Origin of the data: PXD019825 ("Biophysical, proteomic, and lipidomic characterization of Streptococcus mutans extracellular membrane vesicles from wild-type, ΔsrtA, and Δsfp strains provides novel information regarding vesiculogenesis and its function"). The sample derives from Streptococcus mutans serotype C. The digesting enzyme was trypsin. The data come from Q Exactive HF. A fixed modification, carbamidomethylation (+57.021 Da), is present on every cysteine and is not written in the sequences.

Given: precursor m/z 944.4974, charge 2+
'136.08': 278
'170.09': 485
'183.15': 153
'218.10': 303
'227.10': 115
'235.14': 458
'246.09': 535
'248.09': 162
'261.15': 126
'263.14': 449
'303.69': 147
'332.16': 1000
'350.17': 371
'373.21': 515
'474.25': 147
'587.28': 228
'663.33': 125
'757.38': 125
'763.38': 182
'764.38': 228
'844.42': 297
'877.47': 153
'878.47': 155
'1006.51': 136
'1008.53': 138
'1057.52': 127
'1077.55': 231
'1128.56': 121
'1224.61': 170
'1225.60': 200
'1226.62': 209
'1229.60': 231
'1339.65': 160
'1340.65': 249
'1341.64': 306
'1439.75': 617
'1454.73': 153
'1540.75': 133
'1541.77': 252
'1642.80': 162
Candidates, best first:
- VYSVPLTANVSGIYYNK (confidence 99%)
Modified residues: none; Monoisotopic mass: 1886.9778 Da; Cleavages seen: 10 of 16; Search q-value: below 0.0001; From protein: Multiple sugar-binding protein (msmE, Q00749); Protein positions: 136-152; Organism: Streptococcus mutans; Neutral mass: 1886.980 Da
Assigned peaks:
  261.15 y_2
  587.28 y_4
  757.38 y_6
  844.42 y_7
  1057.52 y_9
  1128.56 y_10
  1229.60 y_11
  1439.75 y_13
  263.14 b_2
  350.17 b_3
  332.16 b_3-H2O
  235.14 a_2
  136.08 immonium Y